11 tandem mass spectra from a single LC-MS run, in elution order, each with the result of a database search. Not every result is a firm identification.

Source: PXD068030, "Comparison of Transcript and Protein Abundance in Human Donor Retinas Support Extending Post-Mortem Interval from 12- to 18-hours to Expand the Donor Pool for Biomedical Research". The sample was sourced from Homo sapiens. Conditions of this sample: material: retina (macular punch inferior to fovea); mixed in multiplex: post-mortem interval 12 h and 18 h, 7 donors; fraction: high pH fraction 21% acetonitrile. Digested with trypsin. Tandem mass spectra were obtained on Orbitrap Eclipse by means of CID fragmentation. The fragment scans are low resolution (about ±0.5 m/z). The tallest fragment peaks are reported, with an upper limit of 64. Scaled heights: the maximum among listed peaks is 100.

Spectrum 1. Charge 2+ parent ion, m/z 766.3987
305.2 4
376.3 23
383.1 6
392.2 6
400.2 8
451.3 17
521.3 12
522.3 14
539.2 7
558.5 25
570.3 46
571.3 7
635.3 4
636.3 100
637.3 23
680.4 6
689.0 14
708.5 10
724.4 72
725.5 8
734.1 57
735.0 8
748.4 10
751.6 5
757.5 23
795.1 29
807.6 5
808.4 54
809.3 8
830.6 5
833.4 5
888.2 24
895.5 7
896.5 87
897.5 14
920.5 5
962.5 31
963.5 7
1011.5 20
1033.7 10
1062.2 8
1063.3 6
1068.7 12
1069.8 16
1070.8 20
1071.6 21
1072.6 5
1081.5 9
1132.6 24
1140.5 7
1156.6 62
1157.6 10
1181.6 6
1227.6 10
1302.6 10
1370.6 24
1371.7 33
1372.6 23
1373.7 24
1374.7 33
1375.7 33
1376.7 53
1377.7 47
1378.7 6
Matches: {"[+304.2071]-SEN[+0.9840]GDSWK[+304.2071]": 0.98}
Peak assignments:
451.3: y(1)
724.4: y(3)
896.5: y(5)
1011.5: y(6)
1140.5: y(7)
392.2: b(1)
521.3: b(2)
636.3: b(3)
808.4: b(5)
895.5: b(6)
1081.5: b(7)
757.5: prec-H2O²⁺
725.5: y(3) isotope
809.3: b(5) isotope
897.5: y(5) isotope

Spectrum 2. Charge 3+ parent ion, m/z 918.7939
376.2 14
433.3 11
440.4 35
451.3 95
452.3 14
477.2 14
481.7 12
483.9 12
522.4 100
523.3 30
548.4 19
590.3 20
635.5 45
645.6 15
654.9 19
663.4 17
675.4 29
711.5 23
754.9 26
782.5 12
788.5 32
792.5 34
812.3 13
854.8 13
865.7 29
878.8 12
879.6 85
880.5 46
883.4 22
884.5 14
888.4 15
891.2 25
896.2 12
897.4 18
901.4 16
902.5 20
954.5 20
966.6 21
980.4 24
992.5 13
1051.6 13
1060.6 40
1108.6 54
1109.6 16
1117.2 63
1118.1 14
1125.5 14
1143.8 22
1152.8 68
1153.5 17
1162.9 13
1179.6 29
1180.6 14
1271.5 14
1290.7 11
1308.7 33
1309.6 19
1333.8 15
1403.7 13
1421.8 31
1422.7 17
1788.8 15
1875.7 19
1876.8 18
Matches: {"[+304.2071]-ATGEESTQAEISC[+47.9847]ESPFLAK[+304.2071]": 0.80}
Peak assignments:
451.3: y(1)
522.4: y(2)
635.5: y(3)
782.5: y(4)
879.6: y(5)
966.6: y(6)
483.9: y(6)²⁺
548.4: y(7)²⁺
1333.8: y(9)
788.5: y(11)²⁺
888.4: y(13)²⁺
376.2: b(1)
477.2: b(2)
663.4: b(4)
792.5: b(5)
980.4: b(7)
1108.6: b(8)
1179.6: b(9)
590.3: b(9)²⁺
1308.7: b(10)
654.9: b(10)²⁺
1421.8: b(11)
711.5: b(11)²⁺
754.9: b(12)²⁺
1788.8: b(14)
1875.7: b(15)
1060.6: b(17)²⁺
1117.2: b(18)²⁺
1152.8: b(19)²⁺
433.3: y(1)-H2O
1403.7: b(11)-H2O
1051.6: b(17)-H2O²⁺
1143.8: b(19)-H2O²⁺
440.4: y(5)²⁺ or b(6)²⁺
452.3: y(1) isotope
523.3: y(2) isotope
880.5: y(5) isotope
1109.6: b(8) isotope
1180.6: b(9) isotope
1309.6: b(10) isotope
1422.7: b(11) isotope
1876.8: b(15) isotope

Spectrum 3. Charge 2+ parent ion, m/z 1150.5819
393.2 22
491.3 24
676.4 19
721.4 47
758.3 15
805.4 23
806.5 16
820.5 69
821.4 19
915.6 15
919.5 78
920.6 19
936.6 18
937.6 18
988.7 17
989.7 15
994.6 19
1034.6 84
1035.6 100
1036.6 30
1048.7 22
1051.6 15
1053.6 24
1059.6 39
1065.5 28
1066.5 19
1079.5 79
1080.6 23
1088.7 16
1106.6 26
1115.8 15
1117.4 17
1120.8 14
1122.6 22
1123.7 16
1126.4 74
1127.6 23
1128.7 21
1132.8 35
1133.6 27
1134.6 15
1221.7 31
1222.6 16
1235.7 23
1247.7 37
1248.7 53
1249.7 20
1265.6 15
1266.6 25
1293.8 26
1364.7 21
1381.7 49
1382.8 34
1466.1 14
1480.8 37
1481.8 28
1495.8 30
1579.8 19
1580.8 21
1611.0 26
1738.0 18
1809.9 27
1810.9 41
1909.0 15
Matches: {"[+304.2071]-ADTEVVC[+57.0215]APPTAYIDFAR": 0.90}
Peak assignments:
393.2: y(3)
1053.6: y(9)
1221.7: y(11)
1381.7: y(12)
1480.8: y(13)
1579.8: y(14)
1809.9: y(16)
491.3: b(2)
721.4: b(4)
820.5: b(5)
919.5: b(6)
1079.5: b(7)
1247.7: b(9)
1364.7: y(12)-NH3
1051.6: a(7)
1122.6: a(8)
821.4: b(5) isotope
920.6: b(6) isotope
1080.6: b(7) isotope
1222.6: y(11) isotope
1382.8: y(12) isotope
1481.8: y(13) isotope
1580.8: y(14) isotope

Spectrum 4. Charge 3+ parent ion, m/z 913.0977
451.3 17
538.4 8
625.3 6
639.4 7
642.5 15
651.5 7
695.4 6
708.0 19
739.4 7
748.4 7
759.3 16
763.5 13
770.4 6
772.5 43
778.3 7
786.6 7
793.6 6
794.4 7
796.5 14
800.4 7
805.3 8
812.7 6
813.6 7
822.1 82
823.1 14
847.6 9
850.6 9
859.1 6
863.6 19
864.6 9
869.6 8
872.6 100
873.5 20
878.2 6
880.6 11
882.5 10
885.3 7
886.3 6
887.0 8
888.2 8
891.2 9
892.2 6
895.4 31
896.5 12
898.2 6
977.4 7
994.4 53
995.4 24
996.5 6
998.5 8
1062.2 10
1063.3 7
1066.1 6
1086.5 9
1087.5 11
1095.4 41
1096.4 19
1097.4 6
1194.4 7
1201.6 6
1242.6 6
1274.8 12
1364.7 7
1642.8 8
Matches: {"[+304.2071]-IYNTPSASYLEVTPDSENDFGN": 0.60}
Peak assignments:
994.4: y(9)
1095.4: y(10)
1194.4: y(11)
796.5: b(4)
708.0: b(10)²⁺
772.5: b(11)²⁺
1642.8: b(12)
822.1: b(12)²⁺
872.6: b(13)²⁺
1086.5: b(17)²⁺
1274.8: b(20)²⁺
977.4: y(9)-NH3
778.3: b(4)-H2O
763.5: b(11)-H2O²⁺
863.6: b(13)-H2O²⁺
995.4: y(9) isotope
1096.4: y(10) isotope

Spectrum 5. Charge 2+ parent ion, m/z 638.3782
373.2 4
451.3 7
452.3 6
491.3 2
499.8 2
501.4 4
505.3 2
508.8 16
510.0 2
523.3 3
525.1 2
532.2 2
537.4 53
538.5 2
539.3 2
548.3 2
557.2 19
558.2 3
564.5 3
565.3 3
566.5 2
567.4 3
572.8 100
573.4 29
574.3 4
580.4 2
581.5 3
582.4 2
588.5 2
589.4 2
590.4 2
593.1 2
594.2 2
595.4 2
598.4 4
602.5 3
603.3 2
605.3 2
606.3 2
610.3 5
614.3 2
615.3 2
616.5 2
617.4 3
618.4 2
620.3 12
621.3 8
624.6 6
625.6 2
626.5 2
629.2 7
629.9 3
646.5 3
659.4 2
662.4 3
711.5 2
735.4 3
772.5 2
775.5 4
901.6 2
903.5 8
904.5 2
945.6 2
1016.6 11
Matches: {"[+304.2071]-EEVLQLGAL": 0.75}
Peak assignments:
373.2: y(4)
501.4: y(5)
614.3: y(6)
662.4: b(3)
775.5: b(4)
903.5: b(5)
1016.6: b(6)
904.5: b(5) isotope

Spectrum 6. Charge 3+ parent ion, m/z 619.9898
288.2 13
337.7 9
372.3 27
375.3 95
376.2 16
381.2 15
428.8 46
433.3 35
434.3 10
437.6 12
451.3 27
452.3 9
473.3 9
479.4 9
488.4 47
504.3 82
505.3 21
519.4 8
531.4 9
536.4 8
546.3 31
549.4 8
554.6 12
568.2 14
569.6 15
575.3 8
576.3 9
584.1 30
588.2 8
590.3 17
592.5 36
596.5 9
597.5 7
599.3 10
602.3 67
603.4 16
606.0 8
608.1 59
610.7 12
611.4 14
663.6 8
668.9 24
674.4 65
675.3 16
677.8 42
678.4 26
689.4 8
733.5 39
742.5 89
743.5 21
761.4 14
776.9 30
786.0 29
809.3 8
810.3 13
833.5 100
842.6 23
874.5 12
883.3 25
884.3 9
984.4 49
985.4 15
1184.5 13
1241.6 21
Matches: {"[+304.2071]-QLQSLTC[+47.9847]DLESLR": 0.85}
Peak assignments:
288.2: y(2)
375.3: y(3)
504.3: y(4)
883.3: y(7)
984.4: y(8)
549.4: y(9)²⁺
1184.5: y(10)
592.5: y(10)²⁺
433.3: b(1)
546.3: b(2)
674.4: b(3)
761.4: b(4)
874.5: b(5)
488.4: b(6)²⁺
1241.6: b(8)
677.8: b(9)²⁺
742.5: b(10)²⁺
786.0: b(11)²⁺
842.6: b(12)²⁺
479.4: b(6)-H2O²⁺
668.9: b(9)-H2O²⁺
776.9: b(11)-H2O²⁺
833.5: b(12)-H2O²⁺
733.5: b(10)-H2O²⁺ or a(4)
376.2: y(3) isotope
434.3: b(1) isotope
505.3: y(4) isotope
675.3: b(3) isotope
884.3: y(7) isotope
985.4: y(8) isotope

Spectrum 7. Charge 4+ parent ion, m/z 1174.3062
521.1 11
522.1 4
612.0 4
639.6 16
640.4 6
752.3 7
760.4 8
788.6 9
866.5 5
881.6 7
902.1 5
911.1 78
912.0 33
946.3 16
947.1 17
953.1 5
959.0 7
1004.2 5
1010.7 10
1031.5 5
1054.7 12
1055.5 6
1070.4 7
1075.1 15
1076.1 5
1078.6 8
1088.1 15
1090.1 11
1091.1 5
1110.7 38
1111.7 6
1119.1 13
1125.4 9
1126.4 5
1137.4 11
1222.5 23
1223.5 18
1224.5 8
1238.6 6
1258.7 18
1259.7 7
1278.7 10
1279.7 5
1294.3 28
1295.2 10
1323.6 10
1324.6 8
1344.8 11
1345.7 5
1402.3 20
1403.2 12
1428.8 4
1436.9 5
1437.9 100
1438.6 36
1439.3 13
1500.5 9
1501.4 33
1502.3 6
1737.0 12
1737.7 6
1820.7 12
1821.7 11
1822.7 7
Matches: {"[+304.2071]-K[+304.2071]EPDAEPAEGEEEEAQPAATDAPN[+0.9840]GDLTPEMILSMMDR": 0.85}
Peak assignments:
752.3: y(6)
1125.4: y(9)
1222.5: y(10)
612.0: y(10)²⁺
1323.6: y(11)
1436.9: y(12)
1820.7: y(16)
911.1: y(16)²⁺
1004.2: y(18)²⁺
1054.7: y(19)²⁺
1090.1: y(20)²⁺
866.5: b(2)
1078.6: b(4)
1278.7: b(6)
788.6: b(9)²⁺
881.6: b(11)²⁺
1010.7: b(13)²⁺
1075.1: b(14)²⁺
1110.7: b(15)²⁺
1258.7: b(18)²⁺
1294.3: b(19)²⁺
1344.8: b(20)²⁺
1402.3: b(21)²⁺
1437.9: b(22)²⁺
1737.0: b(28)²⁺
946.3: b(12)²⁺ or y(17)²⁺
1126.4: y(9) isotope
1223.5: y(10) isotope
1279.7: b(6) isotope
1324.6: y(11) isotope
1821.7: y(16) isotope

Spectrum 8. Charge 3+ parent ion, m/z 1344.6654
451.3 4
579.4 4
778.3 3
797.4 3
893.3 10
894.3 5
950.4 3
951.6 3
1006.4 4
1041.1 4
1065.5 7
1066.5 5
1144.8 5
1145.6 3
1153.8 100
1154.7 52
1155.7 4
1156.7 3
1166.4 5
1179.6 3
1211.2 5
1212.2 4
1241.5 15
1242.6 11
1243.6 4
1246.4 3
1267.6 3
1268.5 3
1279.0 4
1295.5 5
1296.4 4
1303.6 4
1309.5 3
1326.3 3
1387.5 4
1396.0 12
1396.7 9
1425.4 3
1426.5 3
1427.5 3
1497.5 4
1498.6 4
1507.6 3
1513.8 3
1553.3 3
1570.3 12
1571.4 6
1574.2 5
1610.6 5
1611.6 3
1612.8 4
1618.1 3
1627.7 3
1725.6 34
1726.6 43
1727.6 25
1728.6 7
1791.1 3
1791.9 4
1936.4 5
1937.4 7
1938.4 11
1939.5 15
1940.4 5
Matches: {"[+304.2071]-GEASEDLC[+57.0215]EMALDPELLLLRDDGEEEFAGAK[+304.2071] picked at isotope +1": 0.99}
Peak assignments:
451.3: y(1)
579.4: y(3)
797.4: y(5)
1241.5: y(9)
1153.8: y(18)²⁺
1211.2: y(19)²⁺
1267.6: y(20)²⁺
778.3: b(5)
893.3: b(6)
1006.4: b(7)
1166.4: b(8)
1295.5: b(9)
1426.5: b(10)
1497.5: b(11)
1610.6: b(12)
1725.6: b(13)
1396.0: b(22)²⁺
1553.3: b(25)²⁺
1726.6: b(28)²⁺
894.3: b(6) isotope
1242.6: y(9) isotope
1296.4: b(9) isotope
1427.5: b(10) isotope
1498.6: b(11) isotope
1611.6: b(12) isotope

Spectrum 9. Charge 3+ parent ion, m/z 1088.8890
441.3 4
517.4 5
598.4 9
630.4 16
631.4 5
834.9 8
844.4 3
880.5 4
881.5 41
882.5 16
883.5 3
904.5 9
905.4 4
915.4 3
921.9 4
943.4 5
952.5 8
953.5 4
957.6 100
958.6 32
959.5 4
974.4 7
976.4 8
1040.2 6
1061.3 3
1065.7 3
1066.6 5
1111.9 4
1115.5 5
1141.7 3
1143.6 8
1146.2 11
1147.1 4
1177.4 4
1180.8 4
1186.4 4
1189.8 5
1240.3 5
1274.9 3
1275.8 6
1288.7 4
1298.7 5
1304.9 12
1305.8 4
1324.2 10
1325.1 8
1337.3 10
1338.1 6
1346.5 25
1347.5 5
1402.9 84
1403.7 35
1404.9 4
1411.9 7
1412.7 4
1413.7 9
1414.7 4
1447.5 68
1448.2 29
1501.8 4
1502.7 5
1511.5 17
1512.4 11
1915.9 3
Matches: {"[+304.2071]-VLLPAQDQEDPEEFYVLSETTLAQPQ": 0.90}
Peak assignments:
974.4: y(9)
517.4: b(2)
630.4: b(3)
1298.7: b(9)
1413.7: b(10)
1915.9: b(14)
1040.2: b(15)²⁺
1146.2: b(17)²⁺
1189.8: b(18)²⁺
1304.9: b(20)²⁺
1411.9: b(22)²⁺
1447.5: b(23)²⁺
1511.5: b(24)²⁺
1180.8: b(18)-H2O²⁺
1346.5: b(21)-H2O²⁺
1402.9: b(22)-H2O²⁺
1141.7: a(8)
631.4: b(3) isotope
1414.7: b(10) isotope

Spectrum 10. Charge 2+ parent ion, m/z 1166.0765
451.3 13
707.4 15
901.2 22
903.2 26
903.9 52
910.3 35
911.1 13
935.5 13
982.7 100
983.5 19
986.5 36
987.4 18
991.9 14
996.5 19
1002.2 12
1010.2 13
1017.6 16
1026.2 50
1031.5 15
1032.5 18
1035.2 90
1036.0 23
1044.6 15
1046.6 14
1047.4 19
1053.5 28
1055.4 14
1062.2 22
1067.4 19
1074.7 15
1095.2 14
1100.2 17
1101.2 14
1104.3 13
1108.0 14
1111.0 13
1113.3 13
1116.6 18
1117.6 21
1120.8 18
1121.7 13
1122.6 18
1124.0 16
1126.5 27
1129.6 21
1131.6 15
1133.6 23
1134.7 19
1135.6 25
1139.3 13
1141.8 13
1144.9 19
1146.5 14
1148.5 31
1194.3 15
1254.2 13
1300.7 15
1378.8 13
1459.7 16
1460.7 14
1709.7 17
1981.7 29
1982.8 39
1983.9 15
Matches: {"[+304.2071]-LC[+57.0215]EPEVLNSLEETYSPF": 0.30}
Peak assignments:
707.4: b(3)
1032.5: b(6)
1459.7: b(10)
1117.6: a(7)
1460.7: b(10) isotope

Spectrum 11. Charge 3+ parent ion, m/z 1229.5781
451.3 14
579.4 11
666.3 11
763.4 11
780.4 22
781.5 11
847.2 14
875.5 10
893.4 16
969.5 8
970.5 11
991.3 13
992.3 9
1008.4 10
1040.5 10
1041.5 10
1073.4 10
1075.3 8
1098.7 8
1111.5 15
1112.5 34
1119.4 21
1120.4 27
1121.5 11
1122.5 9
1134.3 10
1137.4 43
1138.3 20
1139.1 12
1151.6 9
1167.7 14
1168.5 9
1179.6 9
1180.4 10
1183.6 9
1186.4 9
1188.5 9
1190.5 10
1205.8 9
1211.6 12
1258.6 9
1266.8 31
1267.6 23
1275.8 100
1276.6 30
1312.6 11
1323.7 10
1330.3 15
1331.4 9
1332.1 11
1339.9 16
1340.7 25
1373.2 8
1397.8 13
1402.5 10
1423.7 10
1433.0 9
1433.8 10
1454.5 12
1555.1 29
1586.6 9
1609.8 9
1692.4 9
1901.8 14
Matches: {"GFTDADNTWEPEENLDC[+57.0215]PELIEAFLNSQK[+304.2071]": 0.90}
Peak assignments:
451.3: y(1)
579.4: y(2)
666.3: y(3)
780.4: y(4)
893.4: y(5)
1040.5: y(6)
1111.5: y(7)
847.2: y(12)²⁺
1275.8: y(19)²⁺
1008.4: b(9)
1137.4: b(10)
1167.7: b(20)²⁺
1397.8: b(24)²⁺
1555.1: b(27)²⁺
763.4: y(4)-NH3
875.5: y(5)-H2O
1266.8: y(19)-H2O²⁺
991.3: b(9)-NH3
1119.4: b(10)-H2O
1120.4: b(10)-NH3
1609.8: b(28)-H2O²⁺
781.5: y(4) isotope
992.3: b(9)-NH3 isotope
1121.5: b(10)-NH3 isotope
1138.3: b(10) isotope